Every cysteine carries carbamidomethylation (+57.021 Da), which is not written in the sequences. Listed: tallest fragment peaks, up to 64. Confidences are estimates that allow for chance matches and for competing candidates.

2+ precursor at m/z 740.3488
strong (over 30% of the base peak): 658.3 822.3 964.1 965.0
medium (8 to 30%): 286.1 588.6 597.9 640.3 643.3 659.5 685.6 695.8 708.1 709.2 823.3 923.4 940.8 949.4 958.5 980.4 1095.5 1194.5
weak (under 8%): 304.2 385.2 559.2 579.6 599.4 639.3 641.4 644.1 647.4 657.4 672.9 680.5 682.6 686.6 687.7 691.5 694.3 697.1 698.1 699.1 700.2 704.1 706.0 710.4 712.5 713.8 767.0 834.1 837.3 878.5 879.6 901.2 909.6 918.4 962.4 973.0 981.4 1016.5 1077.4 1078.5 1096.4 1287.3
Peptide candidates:
1. DAVVDGTPCYQVR	confident, 99%
Mods: only the fixed ones
Calculated mass: 1478.6824 Da
Mass error: +0.5 ppm
Explained intensity: 39%
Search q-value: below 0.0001
Protein match: A disintegrin and metalloproteinase with thrombospondin motifs 7 (ADAMTS7, Q9UKP4)
Taxon: Homo sapiens
Precursor neutral mass: 1478.683 Da
Residues the ladder does not order: D1-A2, P8-R13
Matched peaks: {"y6": 822.3, "y7 +T": 923.4, "y8 +G": 980.4, "y9 +D": 1095.5, "y10 +V": 1194.5, "y10^2": 597.9, "y11^2 +V": 647.4, "b3 +DAV": 286.1, "b7": 658.3, "y8-H2O": 962.4, "y9-H2O": 1077.4, "b7-H2O": 640.3, "b7-H2O isotope": 641.4, "b7 isotope": 659.5, "y6 isotope": 823.3, "y8 isotope": 981.4, "y9 isotope": 1096.4}

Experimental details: Sampled organism(s): Homo sapiens. Conditions of this sample: strain: endometrial stromal cells from menstrual blood; material: conditioned medium (secretome); treatment: sublethal H2O2 oxidative stress (senescent); time: 7 days after oxidative stress; medium: serum-free DMEM/F12, 16 h conditioning. Protease used: trypsin. Mass spectrometer: LTQ Orbitrap Velos. Fragment masses are of low resolution, good to about 0.5 m/z.